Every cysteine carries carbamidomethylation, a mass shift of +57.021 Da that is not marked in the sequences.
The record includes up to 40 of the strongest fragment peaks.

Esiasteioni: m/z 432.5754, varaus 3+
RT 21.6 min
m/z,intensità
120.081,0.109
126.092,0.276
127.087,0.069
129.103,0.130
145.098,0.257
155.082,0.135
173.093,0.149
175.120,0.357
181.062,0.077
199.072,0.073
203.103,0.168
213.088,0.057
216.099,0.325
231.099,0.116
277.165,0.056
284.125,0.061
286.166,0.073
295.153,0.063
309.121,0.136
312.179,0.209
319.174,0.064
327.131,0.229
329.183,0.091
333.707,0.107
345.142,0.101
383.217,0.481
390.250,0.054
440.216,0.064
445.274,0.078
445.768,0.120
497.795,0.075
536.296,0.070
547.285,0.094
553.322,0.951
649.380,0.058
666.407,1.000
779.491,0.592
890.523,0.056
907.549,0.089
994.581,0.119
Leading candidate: ATESQIIK[Acetyl]AHR [firm]
Chemical formula: C55H94N18O18
Calculated monoisotopic mass: 1294.6993 Da
Error: +3.9 ppm
Share of listed intensity explained: 87%
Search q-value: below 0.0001
Species: Saccharomyces cerevisiae
Measured neutral mass: 1294.704 Da
Order not fixed by the main ion series: A1-T2
Ion assignments: y5 666.407, y4 553.322, y6 779.491, y3 383.217, y1 175.120, int SQ 216.099, Imm-K(ac)-NH3 126.092, a2 145.098, int ESQ-H2O 327.131, y2 312.179, int TE-CO 203.103, b2 173.093, b2-H2O 155.082, y7-NH3++ 445.768, y8 994.581, int TE 231.099, y5++ 333.707, int ESQ 345.142, int SQI 329.183, y7 907.549, y8++ 497.795, y4-NH3 536.296, y2-NH3 295.153, b3-H2O 284.125, y5-NH3 649.380, int TE-H2O 213.088, y7-NH3 890.523, y4++ 277.165, y6++ 390.250

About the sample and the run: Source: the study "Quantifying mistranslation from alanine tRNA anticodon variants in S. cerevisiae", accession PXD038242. The sample was sourced from Saccharomyces cerevisiae. Experimental condition: material: cells; medium: medium lacking leucine and uracil. The enzyme used for digestion was trypsin. Mass spectrometer: Orbitrap Eclipse. Fragmentation method: HCD.